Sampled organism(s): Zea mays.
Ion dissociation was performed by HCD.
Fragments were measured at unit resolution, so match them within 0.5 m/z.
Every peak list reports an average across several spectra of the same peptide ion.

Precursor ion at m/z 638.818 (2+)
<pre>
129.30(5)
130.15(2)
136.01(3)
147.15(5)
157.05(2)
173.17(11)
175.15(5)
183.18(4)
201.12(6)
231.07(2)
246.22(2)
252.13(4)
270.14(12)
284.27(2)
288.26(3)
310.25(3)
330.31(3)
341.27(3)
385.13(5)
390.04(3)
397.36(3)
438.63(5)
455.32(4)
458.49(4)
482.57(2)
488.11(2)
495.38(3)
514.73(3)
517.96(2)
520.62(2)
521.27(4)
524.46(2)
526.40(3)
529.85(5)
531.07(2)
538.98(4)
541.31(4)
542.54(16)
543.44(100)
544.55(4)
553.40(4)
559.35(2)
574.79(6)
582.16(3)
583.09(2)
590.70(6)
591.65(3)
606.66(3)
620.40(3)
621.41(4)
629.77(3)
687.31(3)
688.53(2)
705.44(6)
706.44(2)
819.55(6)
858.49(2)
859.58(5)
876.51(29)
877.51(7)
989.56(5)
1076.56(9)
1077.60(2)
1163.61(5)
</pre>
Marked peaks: y1 +K 147.15; y2 +H 284.27; y3 +G 341.27; y4 +N 455.32; y5 +S 542.54; y6 +Y 705.44; y7 +N 819.55; y8 +G 876.51; y9 +L 989.56; y10 +S 1076.56; y11 +S 1163.61; b2 +IS 201.12; b3 +S 288.26; y6-H2O 687.31; y8-H2O 858.49; b2-H2O 183.18; b3-H2O 270.14; a2 173.17; y6 isotope 706.44; y8 isotope 877.51; y10 isotope 1077.60
Rank 1: ISSLGNYSNGHK
How sure: 0.99
Mods: none
Elemental formula: C54H85N17O19
Calculated mass: 1275.6208 Da
Share of listed intensity explained: 37%
Residues the ladder does not order: none